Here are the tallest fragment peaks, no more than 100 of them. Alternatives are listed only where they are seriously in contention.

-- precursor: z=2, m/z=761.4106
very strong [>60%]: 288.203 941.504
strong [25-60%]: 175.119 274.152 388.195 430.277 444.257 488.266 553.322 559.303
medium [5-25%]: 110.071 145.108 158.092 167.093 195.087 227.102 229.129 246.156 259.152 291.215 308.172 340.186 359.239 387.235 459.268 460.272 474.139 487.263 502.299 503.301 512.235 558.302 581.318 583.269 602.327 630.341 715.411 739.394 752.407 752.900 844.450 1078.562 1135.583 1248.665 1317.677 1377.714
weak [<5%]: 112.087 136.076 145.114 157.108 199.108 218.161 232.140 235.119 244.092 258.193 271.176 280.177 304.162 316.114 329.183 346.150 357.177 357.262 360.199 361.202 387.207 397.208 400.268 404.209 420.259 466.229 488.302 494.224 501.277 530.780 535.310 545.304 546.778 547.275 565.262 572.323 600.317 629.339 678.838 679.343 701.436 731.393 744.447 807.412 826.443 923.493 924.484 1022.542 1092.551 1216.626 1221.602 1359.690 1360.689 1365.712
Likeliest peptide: [iTRAQ4plex]-ELGHPEIGDAIAR
Assignment confidence: almost certain
Elemental formula: C63[13C]3H108N19[15N]O21
Precursor error: -0.2 ppm
Bonds covered: 12 of 12
Organism: Mus musculus
Measured neutral mass: 1520.807 Da
Stretches of unproven order: none
Explained peaks: 175.119 is y1 +R, 246.156 is y2 +A, 359.239 is y3 +I, 430.277 is y4 +A, 545.304 is y5 +D, 602.327 is y6 +G, 715.411 is y7 +I, 844.450 is y8 +E, 941.504 is y9 +P, 1078.562 is y10 +H, 1135.583 is y11 +G, 1248.665 is y12 +L, 274.152 is b1 +[iTRAQ4plex]-E, 387.235 is b2 +L, 444.257 is b3 +G, 581.318 is b4 +H, 807.412 is b6 +PE, 404.209 is b6^2, 1092.551 is b9 +IGD, 546.778 is b9^2, 157.108 is y1-H2O, 158.092 is y1-NH3, 229.129 is y2-NH3, 826.443 is y8-H2O, 923.493 is y9-H2O, 924.484 is y9-NH3, 530.780 is y10-H2O^2, 553.322 is a4, 752.407 is parent-H2O^2, 752.900 is parent-NH3^2, 167.093 is internal-GH-CO, 195.087 is internal-GH, 199.108 is internal-PE-CO, 227.102 is internal-PE, 235.119 is internal-HP, 244.092 is internal-GDA, 308.172 is internal-LGH, 340.186 is internal-PEI, 357.177 is internal-IGDA, 397.208 is internal-PEIG, 512.235 is internal-PEIGD, 583.269 is internal-PEIGDA, 110.071 is immonium H, 112.087 is immonium R-NH3, 145.108 is cleaved tag, 547.275 is b9^2 13C

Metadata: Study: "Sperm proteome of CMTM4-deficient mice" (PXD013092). This one is from Mus musculus. The sample: material: sperm; itraq mix: Cmtm4 knockout and wild type. Cleaved with trypsin. The instrument in this experiment was Q Exactive.